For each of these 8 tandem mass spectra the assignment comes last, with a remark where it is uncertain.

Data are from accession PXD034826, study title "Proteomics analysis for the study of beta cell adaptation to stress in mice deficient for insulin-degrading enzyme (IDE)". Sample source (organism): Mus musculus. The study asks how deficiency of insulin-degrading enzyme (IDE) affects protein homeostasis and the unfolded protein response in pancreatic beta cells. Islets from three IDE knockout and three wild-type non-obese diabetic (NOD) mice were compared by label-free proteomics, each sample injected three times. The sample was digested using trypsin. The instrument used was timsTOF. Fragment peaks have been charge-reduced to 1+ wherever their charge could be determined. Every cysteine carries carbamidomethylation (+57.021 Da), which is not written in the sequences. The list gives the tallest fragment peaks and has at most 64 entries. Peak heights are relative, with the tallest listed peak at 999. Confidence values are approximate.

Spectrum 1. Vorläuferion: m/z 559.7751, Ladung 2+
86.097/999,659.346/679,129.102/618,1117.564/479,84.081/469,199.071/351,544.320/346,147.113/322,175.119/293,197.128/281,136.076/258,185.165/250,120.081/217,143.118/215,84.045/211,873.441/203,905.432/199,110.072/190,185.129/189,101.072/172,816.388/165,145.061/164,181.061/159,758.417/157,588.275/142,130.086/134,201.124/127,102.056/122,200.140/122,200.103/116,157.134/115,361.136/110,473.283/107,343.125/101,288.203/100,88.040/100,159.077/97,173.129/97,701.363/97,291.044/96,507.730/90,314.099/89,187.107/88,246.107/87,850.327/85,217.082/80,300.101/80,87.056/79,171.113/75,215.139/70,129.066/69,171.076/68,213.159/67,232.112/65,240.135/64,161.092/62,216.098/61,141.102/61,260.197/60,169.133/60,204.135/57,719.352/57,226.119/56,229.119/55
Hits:
* SGTDVDAANLR - 99%
Modified residues: none | Elemental formula: C44H75N15O19 | Matched intensity: 32% | Bond coverage: 8 of 10 | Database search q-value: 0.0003 | Protein: Caspase-3 (Casp3, P70677) | Residues whose order the peaks leave open: S1-G2, A8-N9
What each peak is:
mz,ion
86.097,imm. L/I
659.346,y6
544.320,y5
175.119,y1
873.441,y8
145.061,b2
758.417,y7
361.136,b4
473.283,y4
343.125,b4-H2O
288.203,y2
88.040,imm. D
246.107,b3
87.056,imm. N

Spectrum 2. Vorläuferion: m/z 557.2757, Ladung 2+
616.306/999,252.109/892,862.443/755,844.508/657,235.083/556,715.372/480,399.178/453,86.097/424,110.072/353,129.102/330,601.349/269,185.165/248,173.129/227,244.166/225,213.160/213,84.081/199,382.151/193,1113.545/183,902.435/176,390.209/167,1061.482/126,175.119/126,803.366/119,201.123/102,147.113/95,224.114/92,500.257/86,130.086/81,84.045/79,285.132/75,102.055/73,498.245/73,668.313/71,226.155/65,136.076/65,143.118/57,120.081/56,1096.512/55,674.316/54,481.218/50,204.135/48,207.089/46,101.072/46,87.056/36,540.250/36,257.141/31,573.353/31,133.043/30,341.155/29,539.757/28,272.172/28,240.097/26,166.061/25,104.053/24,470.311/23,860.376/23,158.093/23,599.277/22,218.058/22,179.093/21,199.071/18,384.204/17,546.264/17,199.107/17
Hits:
* NHFVPEAGSR - 99%
Modified residues: none | Elemental formula: C48H72N16O15 | Matched intensity: 57% | Bond coverage: 6 of 9 | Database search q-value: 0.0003 | Protein: Collagen alpha-3(VI) chain (Col6a3, E9PWQ3) | Residues whose order the peaks leave open: P5-E6, A7-S9
What each peak is:
mz,ion
616.306,y6
252.109,b2
862.443,y8
235.083,b2-NH3
715.372,y7
399.178,b3
110.072,imm. H
382.151,b3-NH3
1113.545,precursor
390.209,y4
175.119,y1
224.114,a2
500.257,y9++
84.045,imm. E-H2O
285.132,int HF
102.055,imm. E
498.245,b4
120.081,imm. F
481.218,b4-NH3
87.056,a1
257.141,int HF-CO
158.093,y1-NH3
599.277,y6-NH3
384.204,int HFV

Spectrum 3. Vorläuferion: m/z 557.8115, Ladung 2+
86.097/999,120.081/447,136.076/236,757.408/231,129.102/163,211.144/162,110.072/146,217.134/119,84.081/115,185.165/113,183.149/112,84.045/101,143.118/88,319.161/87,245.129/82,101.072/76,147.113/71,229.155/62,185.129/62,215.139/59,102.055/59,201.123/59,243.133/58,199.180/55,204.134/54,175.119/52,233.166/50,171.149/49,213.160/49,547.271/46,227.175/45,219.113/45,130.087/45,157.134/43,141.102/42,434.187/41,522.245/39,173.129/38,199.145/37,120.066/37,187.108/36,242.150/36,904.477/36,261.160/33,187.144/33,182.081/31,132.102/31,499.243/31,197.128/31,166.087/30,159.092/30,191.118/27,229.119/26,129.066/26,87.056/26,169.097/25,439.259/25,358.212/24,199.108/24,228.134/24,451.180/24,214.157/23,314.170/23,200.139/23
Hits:
* QTKKSPSNPK - 45%
What each peak is:
mz,ion
757.408,b7
129.102,y1-H2O
84.081,imm. K-NH3
84.045,imm. Q-NH3
101.072,a1
147.113,y1
130.087,y1-NH3
87.056,imm. N
358.212,b3

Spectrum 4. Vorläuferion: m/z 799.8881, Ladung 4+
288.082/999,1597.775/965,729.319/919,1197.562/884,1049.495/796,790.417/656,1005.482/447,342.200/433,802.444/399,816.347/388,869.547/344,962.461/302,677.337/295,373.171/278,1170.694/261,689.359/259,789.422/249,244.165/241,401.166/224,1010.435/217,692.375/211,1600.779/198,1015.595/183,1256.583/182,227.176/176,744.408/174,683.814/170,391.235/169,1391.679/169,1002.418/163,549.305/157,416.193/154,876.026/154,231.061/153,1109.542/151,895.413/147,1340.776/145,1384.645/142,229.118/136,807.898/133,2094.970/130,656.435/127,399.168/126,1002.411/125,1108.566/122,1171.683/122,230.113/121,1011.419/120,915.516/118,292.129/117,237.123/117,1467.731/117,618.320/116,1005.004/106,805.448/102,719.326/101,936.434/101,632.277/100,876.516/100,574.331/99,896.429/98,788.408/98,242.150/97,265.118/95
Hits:
* YTAQVSPVCLASTNEALPSGLTCVTTGWGR - 60%
What each peak is:
mz,ion
677.337,y6
1391.679,y13
237.123,a2
936.434,y8
788.408,y15++
265.118,b2

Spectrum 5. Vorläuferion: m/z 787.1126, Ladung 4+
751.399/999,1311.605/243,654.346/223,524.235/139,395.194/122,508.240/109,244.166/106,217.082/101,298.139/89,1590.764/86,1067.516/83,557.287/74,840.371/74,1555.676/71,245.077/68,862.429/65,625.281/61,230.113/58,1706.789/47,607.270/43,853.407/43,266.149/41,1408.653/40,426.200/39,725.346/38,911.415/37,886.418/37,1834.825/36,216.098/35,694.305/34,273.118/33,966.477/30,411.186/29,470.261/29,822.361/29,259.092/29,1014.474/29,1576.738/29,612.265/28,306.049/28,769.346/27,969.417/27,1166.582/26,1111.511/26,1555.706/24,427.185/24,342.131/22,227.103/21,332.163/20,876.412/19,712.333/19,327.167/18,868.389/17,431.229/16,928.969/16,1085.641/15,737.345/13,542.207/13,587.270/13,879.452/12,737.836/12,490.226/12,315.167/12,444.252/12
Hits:
* DEPAEQGELKEEAEPPAEETSQPPPSEPK - 90%
Modified residues: none | Elemental formula: C133H205N33O55 | Matched intensity: 67% | Bond coverage: 10 of 28 | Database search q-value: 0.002 | Protein: Hypoxia up-regulated protein 1 (Hyou1, Q9JKR6) | Residues whose order the peaks leave open: D1-E2, A4-E5, Q6-L9, K10-E14, P15-S21, P25-E27, P28-K29
What each peak is:
mz,ion
751.399,y7
654.346,y6
524.235,int PPAEE
395.194,int AEPP
508.240,int PPPSE
244.166,y2
217.082,a2
298.139,int EPA
1590.764,y15
557.287,y5
1555.676,b14
245.077,b2
862.429,y8-NH3
625.281,int PPAEET
266.149,int PPA
426.200,int PAEQ
216.098,int SQ
411.186,int PPSE
259.092,int EE
612.265,int PAEQGE
969.417,b9
427.185,int EPAE
342.131,b3
227.103,int EP
431.229,y8-H2O++
542.207,b5
879.452,y8

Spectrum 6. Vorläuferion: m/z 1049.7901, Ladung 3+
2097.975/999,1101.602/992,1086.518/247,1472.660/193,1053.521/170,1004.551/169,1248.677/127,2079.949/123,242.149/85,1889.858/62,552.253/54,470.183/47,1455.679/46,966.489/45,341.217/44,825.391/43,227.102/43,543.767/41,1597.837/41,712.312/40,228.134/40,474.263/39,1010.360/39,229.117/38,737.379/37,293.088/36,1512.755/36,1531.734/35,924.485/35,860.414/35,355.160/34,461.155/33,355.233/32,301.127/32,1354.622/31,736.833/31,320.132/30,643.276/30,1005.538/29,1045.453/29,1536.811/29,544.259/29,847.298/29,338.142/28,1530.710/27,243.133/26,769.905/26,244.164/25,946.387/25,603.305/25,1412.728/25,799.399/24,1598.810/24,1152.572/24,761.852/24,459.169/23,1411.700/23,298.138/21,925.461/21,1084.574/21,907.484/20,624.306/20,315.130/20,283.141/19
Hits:
* NWCEEQYSGGCYTTYFPPGILTQYGR - 90%
Modified residues: only the fixed ones | Elemental formula: C141H195N35O44S2 | Matched intensity: 32% | Bond coverage: 12 of 25 | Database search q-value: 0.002 | Protein: Amine oxidase [flavin-containing] B (Maob, Q8BW75) | Residues whose order the peaks leave open: N1-W2, E4-Q6, S8-T13, G19-I20, T22-R26
What each peak is:
mz,ion
1101.602,y10
1004.551,y9
1248.677,y11
1010.360,b7
737.379,y6
1512.755,y13
461.155,b3
301.127,b2
847.298,b6
1411.700,y12
1084.574,y10-NH3
907.484,y8
624.306,y5

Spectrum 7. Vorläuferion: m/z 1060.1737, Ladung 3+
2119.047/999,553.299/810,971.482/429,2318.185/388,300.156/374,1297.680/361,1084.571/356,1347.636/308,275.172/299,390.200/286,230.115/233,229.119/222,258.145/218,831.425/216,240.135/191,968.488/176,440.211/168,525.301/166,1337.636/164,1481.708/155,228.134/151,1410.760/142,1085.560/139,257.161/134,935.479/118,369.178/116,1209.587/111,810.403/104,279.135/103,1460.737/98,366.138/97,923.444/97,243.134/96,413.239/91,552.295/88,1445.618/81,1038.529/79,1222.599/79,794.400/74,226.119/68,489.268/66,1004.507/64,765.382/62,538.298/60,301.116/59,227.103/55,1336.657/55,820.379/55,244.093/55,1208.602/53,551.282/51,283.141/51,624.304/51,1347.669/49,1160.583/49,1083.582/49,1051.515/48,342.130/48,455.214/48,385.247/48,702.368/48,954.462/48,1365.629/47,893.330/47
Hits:
* APEEVTELVLDNCLCVNGEIEGLNDTFK - 60%
* VSGSSSLATSERYKTELCRPFEESGICK - 10%
What each peak is (first sequence):
mz,ion
968.488,b9
923.444,y8
1222.599,y11
794.400,y7
1336.657,y12
624.304,y5

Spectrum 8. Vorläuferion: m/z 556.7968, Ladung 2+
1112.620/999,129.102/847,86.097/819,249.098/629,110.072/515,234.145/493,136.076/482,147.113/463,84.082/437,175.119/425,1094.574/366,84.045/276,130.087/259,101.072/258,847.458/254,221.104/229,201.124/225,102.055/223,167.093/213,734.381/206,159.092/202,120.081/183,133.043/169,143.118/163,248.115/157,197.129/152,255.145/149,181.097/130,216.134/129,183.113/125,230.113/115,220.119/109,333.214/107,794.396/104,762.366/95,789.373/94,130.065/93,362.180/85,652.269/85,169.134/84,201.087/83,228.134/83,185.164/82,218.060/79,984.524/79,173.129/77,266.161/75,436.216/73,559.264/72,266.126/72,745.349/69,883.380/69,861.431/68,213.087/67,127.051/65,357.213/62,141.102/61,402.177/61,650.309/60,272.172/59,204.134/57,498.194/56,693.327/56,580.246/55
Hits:
* QHINTWVSK - 99%
Modified residues: none | Elemental formula: C50H77N15O14 | Matched intensity: 51% | Bond coverage: 6 of 8 | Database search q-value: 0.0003 | Protein: Leukocyte elastase inhibitor (Serpinb9, O08797) | Residues whose order the peaks leave open: N4-W6
What each peak is:
mz,ion
129.102,y1-H2O
86.097,imm. L/I
249.098,b2-NH3
110.072,imm. H
234.145,y2
147.113,y1
84.082,imm. K-NH3
84.045,imm. Q-NH3
130.087,y1-NH3
101.072,a1
847.458,y7
734.381,y6
159.092,imm. W
248.115,b2-H2O
216.134,y2-H2O
333.214,y3
762.366,b6-H2O
362.180,b3-NH3
984.524,y8
266.126,b2
861.431,b7-H2O
402.177,int NTW